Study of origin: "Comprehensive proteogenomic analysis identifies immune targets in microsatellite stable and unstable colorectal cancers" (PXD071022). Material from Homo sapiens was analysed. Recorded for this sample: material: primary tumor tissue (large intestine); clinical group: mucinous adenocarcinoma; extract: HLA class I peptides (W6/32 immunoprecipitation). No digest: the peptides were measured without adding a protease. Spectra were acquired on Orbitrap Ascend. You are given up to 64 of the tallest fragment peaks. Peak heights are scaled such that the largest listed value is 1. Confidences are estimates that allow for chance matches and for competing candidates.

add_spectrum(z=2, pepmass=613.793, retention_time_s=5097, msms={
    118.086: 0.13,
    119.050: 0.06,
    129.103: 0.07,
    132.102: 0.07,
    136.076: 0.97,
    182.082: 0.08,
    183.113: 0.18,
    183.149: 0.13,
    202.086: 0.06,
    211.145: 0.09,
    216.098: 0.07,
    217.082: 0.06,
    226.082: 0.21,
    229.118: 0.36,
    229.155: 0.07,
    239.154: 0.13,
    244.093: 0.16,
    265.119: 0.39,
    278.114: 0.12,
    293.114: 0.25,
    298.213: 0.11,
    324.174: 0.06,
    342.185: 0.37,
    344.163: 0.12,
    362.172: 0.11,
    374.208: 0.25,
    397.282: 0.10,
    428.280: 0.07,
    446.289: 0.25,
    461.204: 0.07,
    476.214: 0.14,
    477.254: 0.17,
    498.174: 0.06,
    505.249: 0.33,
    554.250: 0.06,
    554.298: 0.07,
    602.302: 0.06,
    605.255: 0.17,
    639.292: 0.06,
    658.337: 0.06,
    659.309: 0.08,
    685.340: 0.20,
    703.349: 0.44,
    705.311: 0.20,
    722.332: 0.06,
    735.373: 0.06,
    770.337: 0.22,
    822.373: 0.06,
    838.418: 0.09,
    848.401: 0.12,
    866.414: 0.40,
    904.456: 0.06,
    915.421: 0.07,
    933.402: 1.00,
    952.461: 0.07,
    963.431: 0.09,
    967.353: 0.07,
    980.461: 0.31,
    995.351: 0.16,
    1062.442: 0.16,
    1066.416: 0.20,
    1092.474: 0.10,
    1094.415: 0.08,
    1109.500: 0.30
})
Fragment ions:
136.08,imm Y
703.35,b6
866.41,b7
265.12,internal-TY
342.19,b3
229.12,y2-H2O
505.25,b4
980.46,b8
1109.50,b9
374.21,internal-PIY
226.08,internal-NE-H2O
705.31,y6-NH3
685.34,b6-H2O
605.26,internal-PTYNE
477.25,a4
244.09,internal-NE
476.21,internal-PTYN
118.09,y1
183.15,internal-PI-CO
848.40,b7-H2O
278.11,internal-YN
344.16,internal-YPT-H2O
362.17,internal-YPT
1092.47,b9-NH3
963.43,b8-NH3
211.15,internal-PI
838.42,a7
216.10,internal-NE-CO
952.46,a8
602.30,b5
324.17,b3-H2O
735.37,internal-PIYPTY
722.33,y6
Ranking:
#1 MPIYPTYNEV - 0.95
Modified residues: none; Formula: C57H83N11O17S; Monoisotopic mass: 1225.5689 Da; Bond coverage: 7 of 9; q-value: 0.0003; Observed mass: 1225.571 Da; Residues the ladder does not order: M1-I3